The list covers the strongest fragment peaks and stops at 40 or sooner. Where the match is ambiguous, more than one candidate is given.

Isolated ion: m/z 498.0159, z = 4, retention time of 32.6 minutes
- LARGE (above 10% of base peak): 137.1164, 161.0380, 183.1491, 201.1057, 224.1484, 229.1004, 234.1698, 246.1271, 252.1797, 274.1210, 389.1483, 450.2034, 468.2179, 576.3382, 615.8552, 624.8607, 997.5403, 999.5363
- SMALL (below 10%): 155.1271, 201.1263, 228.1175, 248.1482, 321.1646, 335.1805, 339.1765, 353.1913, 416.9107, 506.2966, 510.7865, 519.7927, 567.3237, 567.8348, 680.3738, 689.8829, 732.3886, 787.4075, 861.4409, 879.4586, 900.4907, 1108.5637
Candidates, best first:
* C(+57.02)IDSK(+8.01)EPIER(+10.01)PEEK(+8.01)PK(+8.01): fairly high
Modified residues: carbamidomethylation on C1, a heavy SILAC label on K5, a heavy SILAC label on R10, a heavy SILAC label on K14 and a heavy SILAC label on K16 | Molecular formula: C59[13C]24H139N13[15N]10O29S | Error: +0.3 ppm | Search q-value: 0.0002 | From protein: Protein PRRC2C (PRRC2C, Q9Y520) | Position in protein: 953-968 | Measured neutral mass: 1988.034 Da | Residues the ladder does not order: C1-I2, S4-E6, E9-K14
Explained peaks:
  155.13 y1 +K(+8.01)
  252.18 y2 +P
  519.79 y8^2
  576.34 y9^2 +I
  624.86 y10^2 +P
  416.91 y10^3
  274.12 b2 +C(+57.02)I
  389.15 b3 +D
  137.12 y1-18
  234.17 y2-18
  510.79 y8-18^2
  567.32 y9-18^2
  615.86 y10-18^2
  680.37 y11-18^2
  246.13 a2
  224.15 int(SK(+8.01))
  321.16 int(DSK(+8.01)-18)
  335.18 int(SK(+8.01)E-18)
  339.18 int(DSK(+8.01))
  353.19 int(SK(+8.01)E)
  468.22 int(DSK(+8.01)E)
  506.30 int(PIER(+10.01))
  732.39 int(PIER(+10.01)PE)

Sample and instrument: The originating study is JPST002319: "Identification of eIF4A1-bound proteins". Sample from Homo sapiens. SILAC labelling (light naive, heavy SBP-eIF4A1); streptavidin pulldown from lysates; pulldowns pooled; LC-MS/MS on Q Exactive. Sample details: strain: HEK293; material: cells; extract: streptavidin pulldown; silac mix: light naive cells vs heavy SBP-tagged eIF4A1-expressing cells. Digestion protease: trypsin. Acquired on Q Exactive.